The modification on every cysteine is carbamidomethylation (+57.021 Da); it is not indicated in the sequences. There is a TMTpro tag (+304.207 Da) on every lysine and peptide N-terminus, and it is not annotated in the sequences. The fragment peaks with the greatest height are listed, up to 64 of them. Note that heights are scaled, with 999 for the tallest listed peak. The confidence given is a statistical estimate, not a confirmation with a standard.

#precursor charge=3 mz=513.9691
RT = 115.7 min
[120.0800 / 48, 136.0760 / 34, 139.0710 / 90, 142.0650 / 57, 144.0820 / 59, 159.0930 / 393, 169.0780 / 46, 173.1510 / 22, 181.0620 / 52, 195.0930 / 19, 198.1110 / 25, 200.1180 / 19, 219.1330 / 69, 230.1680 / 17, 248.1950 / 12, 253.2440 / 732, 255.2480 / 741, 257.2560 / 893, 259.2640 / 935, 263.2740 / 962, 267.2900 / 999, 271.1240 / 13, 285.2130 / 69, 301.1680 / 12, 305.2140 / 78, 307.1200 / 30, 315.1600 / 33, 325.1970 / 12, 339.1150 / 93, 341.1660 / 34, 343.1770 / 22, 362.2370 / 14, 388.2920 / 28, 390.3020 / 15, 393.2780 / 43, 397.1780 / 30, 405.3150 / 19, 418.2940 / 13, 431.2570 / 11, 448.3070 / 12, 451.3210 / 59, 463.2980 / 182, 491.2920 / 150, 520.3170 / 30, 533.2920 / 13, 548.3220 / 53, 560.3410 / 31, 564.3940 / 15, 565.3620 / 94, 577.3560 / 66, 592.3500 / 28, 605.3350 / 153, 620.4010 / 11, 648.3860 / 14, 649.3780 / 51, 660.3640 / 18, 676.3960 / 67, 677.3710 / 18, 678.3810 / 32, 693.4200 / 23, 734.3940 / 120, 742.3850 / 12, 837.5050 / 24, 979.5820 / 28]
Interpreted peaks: 451.3210: y_1+; 565.3620: y_2+; 693.4200: y_3+; 491.2920: b_1+; 677.3710: b_2+; 734.3940: b_3+; 676.3960: y_3-NH3+; 463.2980: a_1+; 649.3780: a_2+; 159.0930: imm. W; 305.2140: cleaved tag
Peptide matches:
* WWGLQNK | 90%
Modified residues: only the fixed ones; Elemental formula: C61[13C]14H112N14[15N]4O16; Mass error: -0.0 ppm; Share of listed intensity explained: 15%; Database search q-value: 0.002; Residues the ladder does not order: none

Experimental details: Species: Cricetulus griseus. The sample: run type: fraction series; strain: CHO-K1 GS; material: cells; extract: tryptic peptides, high pH reversed-phase fraction; fraction: fraction 4. Proteins were proteolysed with trypsin. The experiment used timsTOF Pro as its mass spectrometer.